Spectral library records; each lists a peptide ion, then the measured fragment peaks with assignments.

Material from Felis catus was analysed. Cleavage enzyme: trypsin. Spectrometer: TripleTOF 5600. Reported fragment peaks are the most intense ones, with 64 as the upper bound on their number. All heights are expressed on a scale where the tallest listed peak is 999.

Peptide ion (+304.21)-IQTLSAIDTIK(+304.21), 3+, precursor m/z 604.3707
139.086 [71]
141.094 [81]
143.108 [151]
145.100 [99]
145.112 [78]
147.111 [95]
149.117 [66]
187.145 [140]
201.183 [351]
203.119 [70]
203.183 [118]
205.191 [174]
217.083 [62] = DT internal
219.194 [266]
221.195 [90]
223.205 [130]
284.164 [150]
305.196 [59]
305.212 [293] = whole tag
330.169 [70]
390.300 [73] = a1
418.294 [777] = b1
418.319 [105]
440.279 [111]
451.298 [382]
451.319 [999] = y1
533.337 [115]
546.355 [491] = b2
552.362 [62]
553.368 [84]
564.395 [156] = y2
564.412 [115]
629.373 [67]
629.389 [81]
629.393 [296] = b3-H2O
647.364 [70]
647.385 [133]
647.406 [277] = b3
665.440 [66]
665.454 [137] = y3
665.484 [62]
716.458 [62]
760.484 [174] = b4
762.445 [62]
780.475 [145] = y4
780.503 [88]
801.437 [70]
802.416 [139]
802.458 [129]
811.512 [77]
829.496 [247]
829.509 [103] = b5-H2O
829.537 [111]
847.487 [113]
847.514 [93] = b5
847.548 [62]
900.512 [129]
900.542 [92] = b6-H2O
900.563 [77]
916.515 [70]
918.503 [73]
918.547 [192] = b6
918.570 [95]
1031.643 [66] = b7
Assignment confidence: 99%

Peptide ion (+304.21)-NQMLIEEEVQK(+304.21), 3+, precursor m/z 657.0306
102.057 [81]
139.088 [78]
141.092 [102]
143.107 [148]
145.109 [86]
147.111 [130]
159.109 [104]
163.103 [71]
201.185 [323]
203.185 [245]
205.183 [75]
205.196 [140]
219.194 [241]
221.194 [153]
223.199 [96]
231.098 [93]
241.083 [189]
243.134 [150]
258.144 [78]
259.096 [72]
274.161 [99]
305.208 [121]
305.221 [79]
344.165 [73]
362.228 [79]
418.291 [173]
418.309 [154]
419.252 [343] = b1
436.273 [75]
451.319 [692] = y1
458.258 [168]
519.322 [131] = a2
531.371 [199]
531.388 [111]
535.310 [71]
547.311 [999] = b2
548.330 [91]
561.364 [71] = y2-H2O
562.346 [242] = y2-NH3
579.351 [84]
579.374 [134] = y2
610.343 [135]
650.354 [200] = a3
651.376 [71]
662.367 [130]
669.391 [81]
678.344 [998] = b3
678.372 [546]
678.442 [134] = y3
697.360 [127]
697.383 [179]
748.401 [84]
763.425 [95]
763.453 [84]
775.420 [88]
775.448 [107]
791.418 [415]
791.442 [612] = b4
816.465 [140]
826.423 [104]
844.450 [123]
904.500 [280]
904.542 [154]
1033.571 [192] = b6
Assignment confidence: 99%

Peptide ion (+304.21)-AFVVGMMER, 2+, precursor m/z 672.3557
136.074 [65]
143.099 [80]
145.102 [69]
147.107 [63]
158.091 [54] = y1-NH3
159.093 [54]
175.119 [256] = y1
201.184 [201]
203.181 [97]
205.195 [77]
219.193 [143]
223.201 [59]
269.122 [63]
287.140 [57] = y2-NH3
304.230 [80]
305.205 [146]
376.244 [372] = b1
404.278 [91]
418.180 [74] = y3-NH3
418.290 [136]
451.313 [146]
495.327 [76] = a2
523.297 [63]
523.317 [63] = b2
523.341 [74]
566.339 [55]
594.378 [68]
622.366 [74]
622.392 [75] = b3
623.261 [126] = y5
663.377 [54]
663.401 [120]
721.463 [54] = b4
722.327 [126] = y6
763.376 [66]
763.401 [60]
778.462 [62]
778.488 [66] = b5
821.406 [160] = y7
876.450 [63]
876.471 [89]
909.496 [72]
940.344 [57]
940.372 [54]
940.414 [77]
968.441 [127]
968.467 [223] = y8
968.494 [149]
1039.449 [198]
1039.500 [999]
1039.534 [472]
1040.422 [68]
1040.553 [57] = b7
1121.493 [66]
1125.529 [60]
1182.620 [60]
1195.586 [115]
1199.576 [60]
1199.609 [126]
1201.592 [72]
1201.617 [85]
1343.707 [834] = parent
1343.814 [57]
1344.759 [74]
Assignment confidence: 99%